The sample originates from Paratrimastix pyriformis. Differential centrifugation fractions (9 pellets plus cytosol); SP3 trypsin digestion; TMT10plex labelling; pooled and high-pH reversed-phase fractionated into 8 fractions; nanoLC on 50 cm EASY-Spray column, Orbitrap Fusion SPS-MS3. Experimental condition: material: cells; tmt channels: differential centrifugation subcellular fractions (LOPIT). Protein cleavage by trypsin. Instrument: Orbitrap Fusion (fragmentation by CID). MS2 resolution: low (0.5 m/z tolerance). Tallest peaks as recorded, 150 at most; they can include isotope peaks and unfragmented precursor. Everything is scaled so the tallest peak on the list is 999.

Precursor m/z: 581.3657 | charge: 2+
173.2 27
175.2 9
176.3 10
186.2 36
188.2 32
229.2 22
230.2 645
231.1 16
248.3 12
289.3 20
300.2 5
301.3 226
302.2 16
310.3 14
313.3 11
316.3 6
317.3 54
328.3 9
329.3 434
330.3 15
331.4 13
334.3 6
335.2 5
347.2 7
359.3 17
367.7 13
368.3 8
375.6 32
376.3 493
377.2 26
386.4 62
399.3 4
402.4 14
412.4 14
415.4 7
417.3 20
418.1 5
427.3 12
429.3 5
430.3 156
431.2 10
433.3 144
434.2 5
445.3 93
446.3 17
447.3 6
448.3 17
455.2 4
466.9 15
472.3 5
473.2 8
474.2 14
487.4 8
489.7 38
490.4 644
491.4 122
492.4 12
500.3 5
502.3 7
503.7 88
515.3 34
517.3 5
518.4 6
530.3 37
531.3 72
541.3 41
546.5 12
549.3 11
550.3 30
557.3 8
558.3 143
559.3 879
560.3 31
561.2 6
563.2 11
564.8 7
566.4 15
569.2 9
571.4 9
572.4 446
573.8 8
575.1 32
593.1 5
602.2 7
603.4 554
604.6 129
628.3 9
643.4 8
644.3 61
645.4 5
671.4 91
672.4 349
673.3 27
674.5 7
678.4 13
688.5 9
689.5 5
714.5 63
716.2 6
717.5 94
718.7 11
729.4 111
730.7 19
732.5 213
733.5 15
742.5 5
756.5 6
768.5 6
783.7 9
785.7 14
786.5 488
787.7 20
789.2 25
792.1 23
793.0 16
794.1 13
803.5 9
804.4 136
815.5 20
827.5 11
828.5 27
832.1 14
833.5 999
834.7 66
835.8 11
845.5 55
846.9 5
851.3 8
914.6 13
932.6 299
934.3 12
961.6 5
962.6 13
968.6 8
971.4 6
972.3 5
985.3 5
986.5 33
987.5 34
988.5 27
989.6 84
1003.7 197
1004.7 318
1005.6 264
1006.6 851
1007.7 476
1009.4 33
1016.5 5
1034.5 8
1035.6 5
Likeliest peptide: (+229.16)-VTELGGK(+229.16)
Probability: 99%
Other contenders: none found
Calculated mass: 1160.7171 Da | Precursor error: -0.2 ppm | Backbone bonds with an ion: 6 of 6 | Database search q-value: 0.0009 | Species: Paratrimastix pyriformis | Stretches of unproven order: none
Explained peaks: 376.3 y1 +K(+229.16), 433.3 y2 +G, 490.4 y3 +G, 603.4 y4 +L, 732.5 y5 +E, 833.5 y6 +T, 329.3 b1 +(+229.16)-V, 430.3 b2 +T, 559.3 b3 +E, 672.4 b4 +L, 729.4 b5 +G, 786.5 b6 +G, 714.5 y5-H2O, 541.3 b3-H2O, 301.3 a1, 531.3 a3, 572.4 precursor-H2O(2+), 377.2 y1 iso1, 431.2 b2 iso1, 434.2 y2 iso1, 491.4 y3 iso1, 560.3 b3 iso1, 604.6 y4 iso1, 673.3 b4 iso1, 733.5 y5 iso1, 834.7 y6 iso1